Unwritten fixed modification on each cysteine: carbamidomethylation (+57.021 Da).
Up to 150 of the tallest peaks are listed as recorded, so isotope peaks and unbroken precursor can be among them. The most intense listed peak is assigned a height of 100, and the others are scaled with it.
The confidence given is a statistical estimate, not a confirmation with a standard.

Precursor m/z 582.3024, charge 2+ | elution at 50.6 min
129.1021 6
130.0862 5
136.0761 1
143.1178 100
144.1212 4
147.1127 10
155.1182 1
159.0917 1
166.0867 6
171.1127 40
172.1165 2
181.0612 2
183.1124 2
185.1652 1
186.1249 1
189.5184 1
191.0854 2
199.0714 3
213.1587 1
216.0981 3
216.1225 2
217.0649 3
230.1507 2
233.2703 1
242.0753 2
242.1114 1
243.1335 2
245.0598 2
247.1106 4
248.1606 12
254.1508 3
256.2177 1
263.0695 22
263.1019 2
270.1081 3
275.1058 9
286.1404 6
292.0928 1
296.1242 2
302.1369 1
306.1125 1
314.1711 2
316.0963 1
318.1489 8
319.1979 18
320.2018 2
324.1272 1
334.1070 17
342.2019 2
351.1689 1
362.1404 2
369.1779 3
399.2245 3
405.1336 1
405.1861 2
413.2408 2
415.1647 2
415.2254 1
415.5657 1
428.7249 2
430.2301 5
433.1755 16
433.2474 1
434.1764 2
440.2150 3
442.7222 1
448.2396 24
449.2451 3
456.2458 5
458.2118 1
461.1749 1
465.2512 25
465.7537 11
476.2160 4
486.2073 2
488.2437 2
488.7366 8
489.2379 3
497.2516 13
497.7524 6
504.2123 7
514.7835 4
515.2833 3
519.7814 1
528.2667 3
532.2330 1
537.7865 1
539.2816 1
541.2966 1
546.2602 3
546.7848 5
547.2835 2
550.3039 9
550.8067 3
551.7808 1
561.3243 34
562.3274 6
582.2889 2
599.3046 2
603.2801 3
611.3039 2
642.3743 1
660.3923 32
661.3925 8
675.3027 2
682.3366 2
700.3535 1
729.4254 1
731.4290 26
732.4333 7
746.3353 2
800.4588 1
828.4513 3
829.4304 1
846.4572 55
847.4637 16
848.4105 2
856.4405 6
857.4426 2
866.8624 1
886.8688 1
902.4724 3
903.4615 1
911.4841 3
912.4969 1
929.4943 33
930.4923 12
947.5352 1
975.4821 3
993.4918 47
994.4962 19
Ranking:
1. AVM(ox)DAVIEATK, 0.99
Chemical formula: C49H86N12O18S | Precursor mass error: -0.1 ppm | Bond coverage: 10 of 10 | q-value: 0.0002 | Observed mass: 1162.590 Da | Residues the ladder does not order: none
Peak assignments:
147.11 → y1
248.16 → y2
319.20 → y3
448.24 → y4
561.32 → y5
660.39 → y6
731.43 → y7
846.46 → y8
993.49 → y9
497.25 → y9^2
546.78 → y10^2
171.11 → b2
318.15 → b3
433.18 → b4
504.21 → b5
603.28 → b6
129.10 → y1-H2O
130.09 → y1-NH3
230.15 → y2-H2O
430.23 → y4-H2O
828.45 → y8-H2O
829.43 → y8-NH3
929.49 → y9-CH4SO
975.48 → y9-H2O
465.25 → y9-CH4SO^2
488.24 → y9-H2O^2
488.74 → y9-NH3^2
514.78 → y10-CH4SO^2
254.15 → b3-CH4SO
369.18 → b4-CH4SO
415.16 → b4-H2O
440.22 → b5-CH4SO
539.28 → b6-CH4SO
143.12 → a2
476.22 → a5
550.30 → p-CH4SO^2
185.17 → VI-CO internal
213.16 → VI internal
243.13 → IE internal
247.11 → VM(ox) internal
263.07 → M(ox)D internal
286.14 → DAV internal
302.14 → EAT internal
314.17 → IEA internal
334.11 → M(ox)DA internal
342.20 → VIE internal
362.14 → VM(ox)D internal
399.22 → DAVI internal
413.24 → AVIE internal
144.12 → a2 iso1
172.12 → b2 iso1
320.20 → y3 iso1
434.18 → b4 iso1
449.25 → y4 iso1
465.75 → y9-CH4SO^2 iso1
489.24 → y9-NH3^2 iso1
497.75 → y9^2 iso1
515.28 → y10-CH4SO^2 iso1
547.28 → y10^2 iso1
550.81 → p-CH4SO^2 iso1
562.33 → y5 iso1
661.39 → y6 iso1
732.43 → y7 iso1
847.46 → y8 iso1
930.49 → y9-CH4SO iso1
994.50 → y9 iso1

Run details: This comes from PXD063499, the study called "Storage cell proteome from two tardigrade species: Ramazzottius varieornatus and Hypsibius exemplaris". Organisms in this study: Ramazzottius varieornatus and Hypsibius exemplaris. Peptides were produced with trypsin as the protease. Which instrument and fragmentation? Orbitrap Exploris 480 and HCD.